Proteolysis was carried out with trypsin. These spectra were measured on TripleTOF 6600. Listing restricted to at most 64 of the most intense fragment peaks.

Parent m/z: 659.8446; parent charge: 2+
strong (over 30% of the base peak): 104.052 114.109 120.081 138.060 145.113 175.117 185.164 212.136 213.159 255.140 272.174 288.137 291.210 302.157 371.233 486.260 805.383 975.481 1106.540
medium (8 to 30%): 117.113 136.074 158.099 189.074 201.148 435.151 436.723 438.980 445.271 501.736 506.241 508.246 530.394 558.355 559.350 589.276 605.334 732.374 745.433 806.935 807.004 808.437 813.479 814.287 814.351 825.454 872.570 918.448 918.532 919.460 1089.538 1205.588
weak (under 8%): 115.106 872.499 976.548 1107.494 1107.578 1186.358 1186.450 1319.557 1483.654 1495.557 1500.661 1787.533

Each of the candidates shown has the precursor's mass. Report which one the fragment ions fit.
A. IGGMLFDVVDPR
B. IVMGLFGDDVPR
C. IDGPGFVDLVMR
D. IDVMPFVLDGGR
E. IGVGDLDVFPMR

Chosen: B (IVMGLFGDDVPR). How many b and y ions match? 4 for A, 10 for B, 2 for C, 2 for D and 2 for E.

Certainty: 0.99
Peaks accounted for: immonium M 104.052, immonium F 120.081, y1 175.117, a2 185.164, b2 213.159, y2-NH3 255.140, y2 272.174, VMG internal 288.137, y3 371.233, FGDD internal 435.151, y4 486.260, y7 805.383, y8 918.448, y9 975.481, y10 1106.540, y11 1205.588